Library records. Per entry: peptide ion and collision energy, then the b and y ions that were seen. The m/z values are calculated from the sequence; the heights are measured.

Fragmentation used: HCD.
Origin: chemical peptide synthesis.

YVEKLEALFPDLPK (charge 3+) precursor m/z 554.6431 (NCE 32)
mass=147.113;height=51 [y1] mass=244.166;height=523 [y2] mass=263.139;height=120 [b2] mass=285.168;height=325 [y5++] mass=357.250;height=178 [y3] mass=358.703;height=88 [y6++] mass=381.705;height=11 [b6++] mass=392.182;height=33 [b3]
mass=417.224;height=42 [b7++] mass=472.277;height=105 [y4] mass=473.766;height=5 [b8++] mass=520.277;height=24 [b4] mass=569.329;height=1000 [y5] mass=633.361;height=45 [b5] mass=635.874;height=49 [y11++] mass=700.395;height=56 [y12++]
mass=716.398;height=338 [y6] mass=749.929;height=35 [y13++] mass=762.403;height=67 [b6] mass=829.482;height=82 [y7] mass=833.440;height=315 [b7] mass=900.519;height=81 [y8] mass=946.524;height=210 [b8] mass=1029.562;height=70 [y9]
mass=1093.593;height=20 [b9] mass=1142.646;height=60 [y10] mass=1270.741;height=4 [y11]

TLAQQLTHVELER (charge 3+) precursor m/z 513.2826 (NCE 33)
mass=175.119;height=160 [y1] mass=215.139;height=468 [b2] mass=286.176;height=55 [b3] mass=304.162;height=30 [y2] mass=391.711;height=114 [y6++] mass=414.235;height=12 [b4] mass=417.246;height=62 [y3] mass=442.235;height=111 [y7++]
mass=447.246;height=66 [b8++] mass=498.777;height=80 [y8++] mass=542.293;height=38 [b5] mass=546.288;height=153 [y4] mass=562.807;height=149 [y9++] mass=617.843;height=156 [b11++] mass=626.836;height=113 [y10++] mass=645.357;height=238 [y5]
mass=662.354;height=1000 [y11++] mass=718.896;height=61 [y12++] mass=782.416;height=192 [y6] mass=883.463;height=272 [y7] mass=996.547;height=129 [y8] mass=1124.606;height=98 [y9]

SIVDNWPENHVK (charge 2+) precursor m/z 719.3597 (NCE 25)
mass=147.113;height=75 [y1] mass=201.123;height=363 [b2] mass=246.181;height=59 [y2] mass=300.192;height=96 [b3] mass=383.240;height=47 [y3] mass=415.219;height=61 [b4] mass=455.233;height=15 [y7++] mass=497.283;height=55 [y4]
mass=512.254;height=31 [y8++] mass=529.262;height=73 [b5] mass=569.767;height=111 [y9++] mass=619.302;height=411 [y10++] mass=626.326;height=32 [y5] mass=646.307;height=9 [b11++] mass=675.844;height=20 [y11++] mass=715.341;height=172 [b6]
mass=723.378;height=1000 [y6] mass=909.458;height=204 [y7] mass=1023.501;height=167 [y8] mass=1138.528;height=265 [y9] mass=1192.538;height=20 [b10] mass=1237.596;height=165 [y10] mass=1291.607;height=50 [b11]

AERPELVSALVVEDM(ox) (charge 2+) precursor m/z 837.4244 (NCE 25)
mass=166.053;height=791 [y1] mass=281.080;height=1000 [y2] mass=357.188;height=92 [b3] mass=410.123;height=478 [y3] mass=477.256;height=91 [b9++] mass=509.191;height=774 [y4] mass=533.798;height=389 [b10++] mass=583.332;height=375 [b11++]
mass=608.260;height=219 [y5] mass=632.867;height=148 [b12++] mass=696.367;height=65 [b6] mass=697.388;height=72 [b13++] mass=721.344;height=77 [y6] mass=754.901;height=102 [b14++] mass=795.436;height=255 [b7] mass=879.413;height=54 [y8]
mass=882.468;height=90 [b8] mass=953.505;height=276 [b9] mass=1066.589;height=453 [b10] mass=1165.658;height=896 [b11] mass=1264.726;height=646 [b12] mass=1317.661;height=44 [y12] mass=1393.769;height=290 [b13] mass=1508.796;height=147 [b14]

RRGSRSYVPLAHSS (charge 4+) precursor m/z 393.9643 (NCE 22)
mass=106.050;height=56 [y1] mass=193.082;height=273 [y2] mass=234.137;height=21 [b6+++] mass=288.491;height=28 [b7+++] mass=306.161;height=48 [y6++] mass=321.514;height=115 [b8+++] mass=330.141;height=40 [y3] mass=350.702;height=74 [b6++]
mass=353.865;height=94 [b9+++] mass=391.560;height=238 [b10+++] mass=401.178;height=13 [y4] mass=415.239;height=1000 [b11+++] mass=460.925;height=289 [b12+++] mass=481.768;height=41 [b8++] mass=586.836;height=141 [b10++] mass=611.315;height=63 [y6]
mass=622.355;height=532 [b11++]

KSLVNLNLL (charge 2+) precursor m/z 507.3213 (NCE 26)
mass=132.102;height=474 [y1] mass=216.134;height=27 [b2] mass=245.186;height=304 [y2] mass=271.668;height=12 [b5++] mass=328.211;height=76 [b6++] mass=329.218;height=69 [b3] mass=359.229;height=37 [y3] mass=385.232;height=281 [b7++]
mass=428.287;height=285 [b4] mass=441.774;height=189 [b8++] mass=472.313;height=16 [y4] mass=542.330;height=225 [b5] mass=586.356;height=21 [y5] mass=655.414;height=279 [b6] mass=685.424;height=6 [y6] mass=769.457;height=1000 [b7]
mass=882.541;height=529 [b8]

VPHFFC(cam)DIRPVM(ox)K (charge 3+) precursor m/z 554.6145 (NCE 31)
mass=147.113;height=166 [y1] mass=197.128;height=73 [b2] mass=294.148;height=39 [y2] mass=334.187;height=90 [b3] mass=380.231;height=1000 [y6++] mass=481.256;height=27 [b4] mass=490.269;height=66 [y4] mass=517.760;height=44 [y8++]
mass=586.787;height=88 [b9++] mass=591.294;height=162 [y9++] mass=635.313;height=41 [b10++] mass=646.370;height=28 [y5] mass=664.828;height=365 [y10++] mass=684.848;height=53 [b11++] mass=733.358;height=296 [y11++] mass=758.365;height=15 [b12++]
mass=759.455;height=38 [y6] mass=781.884;height=46 [y12++] mass=874.482;height=28 [y7] mass=903.382;height=89 [b7] mass=1034.512;height=45 [y8] mass=1181.581;height=49 [y9]

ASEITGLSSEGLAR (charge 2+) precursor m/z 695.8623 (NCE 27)
mass=159.076;height=80 [b2] mass=175.119;height=39 [y1] mass=246.156;height=71 [y2] mass=288.119;height=548 [b3] mass=359.240;height=18 [y3] mass=401.203;height=198 [b4] mass=416.262;height=117 [y4] mass=416.730;height=2 [y8++]
mass=445.241;height=3 [y9++] mass=495.764;height=44 [y10++] mass=502.251;height=152 [b5] mass=545.304;height=68 [y5] mass=552.306;height=50 [y11++] mass=559.272;height=93 [b6] mass=616.828;height=19 [y12++] mass=632.336;height=237 [y6]
mass=660.344;height=9 [y13++] mass=672.356;height=86 [b7] mass=719.368;height=718 [y7] mass=759.388;height=25 [b8] mass=832.452;height=187 [y8] mass=846.420;height=4 [b9] mass=889.474;height=792 [y9] mass=975.463;height=4 [b10]
mass=990.521;height=1000 [y10] mass=1032.484;height=3 [b11] mass=1103.605;height=138 [y11] mass=1145.568;height=4 [b12] mass=1232.648;height=19 [y12]

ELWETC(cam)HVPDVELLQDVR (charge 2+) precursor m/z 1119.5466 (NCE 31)
mass=175.119;height=48 [y1] mass=243.134;height=10 [b2] mass=274.187;height=308 [y2] mass=389.214;height=13 [y3] mass=429.213;height=43 [b3] mass=517.273;height=31 [y4] mass=558.256;height=27 [b4] mass=630.357;height=8 [y5]
mass=659.304;height=23 [b5] mass=743.441;height=49 [y6] mass=790.398;height=26 [y13++] mass=819.334;height=24 [b6] mass=840.922;height=47 [y14++] mass=872.484;height=32 [y7] mass=905.444;height=29 [y15++] mass=956.393;height=218 [b7]
mass=971.552;height=133 [y8] mass=998.483;height=75 [y16++] mass=1055.462;height=268 [b8] mass=1086.579;height=39 [y9] mass=1183.632;height=1000 [y10] mass=1267.541;height=9 [b10] mass=1282.700;height=163 [y11] mass=1366.610;height=9 [b11]
mass=1419.759;height=109 [y12] mass=1495.652;height=11 [b12] mass=1579.790;height=50 [y13] mass=1680.837;height=26 [y14] mass=1964.906;height=8 [b16]